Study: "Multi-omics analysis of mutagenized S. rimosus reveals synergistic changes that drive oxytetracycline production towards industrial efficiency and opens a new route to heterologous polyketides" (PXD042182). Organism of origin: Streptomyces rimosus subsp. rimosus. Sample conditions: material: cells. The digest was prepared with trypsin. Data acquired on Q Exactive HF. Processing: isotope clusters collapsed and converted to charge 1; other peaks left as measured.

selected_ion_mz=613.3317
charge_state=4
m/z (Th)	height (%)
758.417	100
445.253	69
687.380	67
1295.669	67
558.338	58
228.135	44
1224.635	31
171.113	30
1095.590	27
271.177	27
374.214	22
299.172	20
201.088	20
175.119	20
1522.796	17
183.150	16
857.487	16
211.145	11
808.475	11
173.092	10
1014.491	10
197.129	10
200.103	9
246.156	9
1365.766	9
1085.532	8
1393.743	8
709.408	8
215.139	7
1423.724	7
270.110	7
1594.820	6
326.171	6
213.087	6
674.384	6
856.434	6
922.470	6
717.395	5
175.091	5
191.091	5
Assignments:
b2	171.11
int. AE-CO	173.09
y1	175.12
int. PL-CO	183.15
int. AQ	200.10
int. AE	201.09
int. PL	211.15
b3	228.14
y2	246.16
a4	271.18
b4	299.17
y3	374.21
y4	445.25
y5	558.34
y6	687.38
int. PLYVVH	709.41
y7	758.42
y8	857.49
b14	1393.74
b15	1522.80
Plausible peptides:
#1 VAGAPLYVVHVSAEEAVAELAQAR: very high, 99%
Elemental formula: C109H176N30O34; Monoisotopic mass: 2449.2965 Da; Cleavages seen: 13 of 23; Protein match: D-hydantoinase (SRIMR7_07385, A0ABY3Z0B3); Measured neutral mass: 2449.298 Da; Order taken from the database: V1-A2, P5-E14